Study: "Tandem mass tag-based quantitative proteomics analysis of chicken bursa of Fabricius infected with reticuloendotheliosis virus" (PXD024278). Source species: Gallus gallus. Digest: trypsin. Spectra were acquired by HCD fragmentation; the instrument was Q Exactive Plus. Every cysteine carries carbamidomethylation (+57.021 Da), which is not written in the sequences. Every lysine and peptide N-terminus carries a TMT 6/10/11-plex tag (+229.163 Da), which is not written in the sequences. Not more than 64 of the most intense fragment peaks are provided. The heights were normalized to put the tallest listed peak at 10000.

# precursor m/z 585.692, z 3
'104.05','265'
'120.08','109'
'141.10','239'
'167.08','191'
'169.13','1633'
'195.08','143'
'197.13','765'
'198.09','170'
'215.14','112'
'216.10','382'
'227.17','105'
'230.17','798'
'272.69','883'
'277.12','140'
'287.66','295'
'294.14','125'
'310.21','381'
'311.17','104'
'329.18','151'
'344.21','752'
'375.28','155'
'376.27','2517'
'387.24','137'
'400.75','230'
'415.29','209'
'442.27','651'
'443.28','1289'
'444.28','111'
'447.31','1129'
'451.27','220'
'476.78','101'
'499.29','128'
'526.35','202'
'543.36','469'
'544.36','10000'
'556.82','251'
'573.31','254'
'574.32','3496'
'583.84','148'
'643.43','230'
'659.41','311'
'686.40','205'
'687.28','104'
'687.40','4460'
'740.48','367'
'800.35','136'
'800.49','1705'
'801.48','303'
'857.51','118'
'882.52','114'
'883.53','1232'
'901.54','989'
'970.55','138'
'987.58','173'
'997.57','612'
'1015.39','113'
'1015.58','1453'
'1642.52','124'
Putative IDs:
#1 NVMILTNPVPAK: 99%
Chemical formula: C74[13C]8H141N17[15N]2O20S
Intensity explained: 88%
Backbone bonds with an ion: 11 of 11
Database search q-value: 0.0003
Source protein: Testin (TES, Q90YH9)
Neutral mass: 1754.054 Da
Assigned peaks:
'104.05','265' "M immonium"
'120.08','109' "unknown"
'141.10','239' "unknown"
'167.08','191' "unknown"
'169.13','1633' "int. PV-CO"
'195.08','143' "unknown"
'197.13','765' "int. PV"
'198.09','170' "int. TN-H2O"
'215.14','112' "int. LT"
'216.10','382' "int. TN"
'227.17','105' "int. IL"
'230.17','798' "cleaved tag"
'272.69','883' "y3^2+"
'277.12','140' "unknown"
'287.66','295' "unknown"
'294.14','125' "unknown"
'310.21','381' "unknown"
'311.17','104' "int. NPV"
'329.18','151' "int. LTN"
'344.21','752' "b1"
'375.28','155' "unknown"
'376.27','2517' "y1"
'387.24','137' "unknown"
'400.75','230' "unknown"
'415.29','209' "a2"
'442.27','651' "int. ILTN"
'443.28','1289' "b2"
'444.28','111' "unknown"
'447.31','1129' "y2"
'451.27','220' "unknown"
'476.78','101' "unknown"
'499.29','128' "unknown"
'526.35','202' "y3-H2O"
'543.36','469' "unknown"
'544.36','10000' "y3"
'556.82','251' "unknown"
'573.31','254' "unknown"
'574.32','3496' "b3"
'583.84','148' "unknown"
'643.43','230' "y4"
'659.41','311' "a4"
'686.40','205' "unknown"
'687.28','104' "unknown"
'687.40','4460' "b4"
'740.48','367' "y5"
'800.35','136' "unknown"
'800.49','1705' "b5"
'801.48','303' "unknown"
'857.51','118' "unknown"
'882.52','114' "unknown"
'883.53','1232' "b6-H2O"
'901.54','989' "b6"
'970.55','138' "unknown"
'987.58','173' "a7"
'997.57','612' "b7-H2O"
'1015.39','113' "unknown"
'1015.58','1453' "b7"
'1642.52','124' "unknown"